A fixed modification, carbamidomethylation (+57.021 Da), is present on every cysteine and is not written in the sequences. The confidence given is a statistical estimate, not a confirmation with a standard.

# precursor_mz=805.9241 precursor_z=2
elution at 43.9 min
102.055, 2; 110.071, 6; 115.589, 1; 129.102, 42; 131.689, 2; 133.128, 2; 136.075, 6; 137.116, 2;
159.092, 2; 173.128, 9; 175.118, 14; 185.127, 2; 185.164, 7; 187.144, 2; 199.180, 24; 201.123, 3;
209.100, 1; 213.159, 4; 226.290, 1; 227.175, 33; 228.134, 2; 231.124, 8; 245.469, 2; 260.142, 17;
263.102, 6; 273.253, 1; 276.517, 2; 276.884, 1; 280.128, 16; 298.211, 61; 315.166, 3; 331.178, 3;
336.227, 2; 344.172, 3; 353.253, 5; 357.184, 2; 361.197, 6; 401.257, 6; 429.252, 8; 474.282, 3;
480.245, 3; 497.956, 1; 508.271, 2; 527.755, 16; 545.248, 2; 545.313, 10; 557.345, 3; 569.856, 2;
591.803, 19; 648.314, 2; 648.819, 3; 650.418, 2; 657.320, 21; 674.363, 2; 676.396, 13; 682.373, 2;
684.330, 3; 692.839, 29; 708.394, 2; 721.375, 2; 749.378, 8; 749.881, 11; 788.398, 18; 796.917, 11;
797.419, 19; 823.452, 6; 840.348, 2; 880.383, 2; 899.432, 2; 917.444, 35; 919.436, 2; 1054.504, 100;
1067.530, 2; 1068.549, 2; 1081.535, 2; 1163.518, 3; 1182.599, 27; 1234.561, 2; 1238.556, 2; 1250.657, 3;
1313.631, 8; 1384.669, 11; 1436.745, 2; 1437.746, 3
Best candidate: LLAMKHENEALWR
Estimated probability: 99%
Lower-ranked matches: none close
Elemental formula: C72H115N21O19S; Monoisotopic mass: 1609.8399 Da; Mass error: -3.9 ppm; Explained intensity: 77%; Bond coverage: 12 of 12; Protein's organism: Homo sapiens
Fragment annotation:
* 175.118 = y1
* 361.197 = y2
* 474.282 = y3
* 545.313 = y4
* 674.363 = y5
* 788.398 = y6
* 917.444 = y7
* 1054.504 = y8
* 527.755 = y8++
* 1182.599 = y9
* 591.803 = y9++
* 1313.631 = y10
* 657.320 = y10++
* 1384.669 = y11
* 692.839 = y11++
* 749.378 = y12++
* 227.175 = b2
* 298.211 = b3
* 429.252 = b4
* 557.345 = b5
* 823.452 = b7
* 1250.657 = b11
* 1436.745 = b12
* 344.172 = y2-NH3
* 899.432 = y7-H2O
* 648.314 = y10-H2O++
* 648.819 = y10-NH3++
* 684.330 = y11-NH3++
* 676.396 = b6-H2O
* 199.180 = a2
* 401.257 = a4
* 796.917 = prec-H2O++
* 797.419 = prec-NH3++
* 185.127 = int(LA)
* 260.142 = int(MK)
* 331.178 = int(AMK)
* 102.055 = imm E
* 110.071 = imm H
* 159.092 = imm W
* 749.881 = y12++ isotope
* 1437.746 = b12 isotope

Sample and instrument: Material from Homo sapiens was analysed. The enzyme used for digestion was trypsin. Which fragmentation method? HCD.